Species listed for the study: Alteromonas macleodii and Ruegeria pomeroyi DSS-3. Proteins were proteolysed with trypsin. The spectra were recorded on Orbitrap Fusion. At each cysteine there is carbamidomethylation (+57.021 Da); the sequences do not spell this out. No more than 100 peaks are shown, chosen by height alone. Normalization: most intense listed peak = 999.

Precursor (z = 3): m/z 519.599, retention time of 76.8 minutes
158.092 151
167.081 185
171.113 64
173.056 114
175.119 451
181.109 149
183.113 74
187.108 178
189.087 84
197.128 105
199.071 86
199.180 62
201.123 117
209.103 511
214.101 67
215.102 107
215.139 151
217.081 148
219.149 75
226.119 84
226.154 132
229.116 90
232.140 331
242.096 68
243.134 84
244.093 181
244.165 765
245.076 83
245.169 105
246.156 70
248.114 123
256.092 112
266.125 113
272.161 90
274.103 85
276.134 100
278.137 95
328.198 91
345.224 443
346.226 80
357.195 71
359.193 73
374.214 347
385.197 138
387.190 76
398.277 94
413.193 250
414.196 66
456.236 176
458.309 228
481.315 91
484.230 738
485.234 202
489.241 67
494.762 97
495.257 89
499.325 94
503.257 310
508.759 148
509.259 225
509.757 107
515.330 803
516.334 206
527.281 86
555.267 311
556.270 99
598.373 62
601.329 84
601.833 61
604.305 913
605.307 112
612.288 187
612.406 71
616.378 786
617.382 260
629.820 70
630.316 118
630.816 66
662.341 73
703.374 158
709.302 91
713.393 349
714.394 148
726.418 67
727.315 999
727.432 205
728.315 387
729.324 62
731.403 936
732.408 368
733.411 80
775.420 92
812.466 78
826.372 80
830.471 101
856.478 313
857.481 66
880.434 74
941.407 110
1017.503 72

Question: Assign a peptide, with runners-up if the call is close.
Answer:
1. HAGFAAGDVDTGLIGR, probability 0.99

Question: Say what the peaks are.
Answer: 158.092 -> y1-NH3 | 171.113 -> int. GL | 173.056 -> int. GD | 175.119 -> y1 | 181.109 -> a2 | 187.108 -> int. DV-CO | 189.087 -> int. DT-CO | 199.071 -> int. DT-H2O | 209.103 -> b2 | 215.102 -> int. DV | 217.081 -> int. DT | 232.140 -> y2 | 244.093 -> int. AGD | 248.114 -> b3-H2O | 256.092 -> int. DTG-H2O | 266.125 -> b3 | 272.161 -> int. TGL | 274.103 -> int. DTG | 276.134 -> int. AGF | 278.137 -> b6 2+ | 328.198 -> y3-NH3 | 345.224 -> y3 | 346.226 -> y3 iso1 | 385.197 -> a4 | 413.193 -> b4 | 414.196 -> b4 iso1 | 456.236 -> a5 | 458.309 -> y4 | 484.230 -> b5 | 485.234 -> b5 iso1 | 515.330 -> y5 | 516.334 -> y5 iso1 | 555.267 -> b6 | 556.270 -> b6 iso1 | 612.288 -> b7 | 616.378 -> y6 | 617.382 -> y6 iso1 | 709.302 -> b8-H2O | 713.393 -> y7-H2O | 714.394 -> y7-H2O iso1 | 727.315 -> b8 | 728.315 -> b8 iso1 | 729.324 -> b8 iso2 | 731.403 -> y7 | 732.408 -> y7 iso1 | 733.411 -> y7 iso2 | 812.466 -> y8-H2O | 830.471 -> y8 | 941.407 -> b10

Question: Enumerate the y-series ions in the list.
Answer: y1, y2, y3, y4, y5, y6, y7 and y8.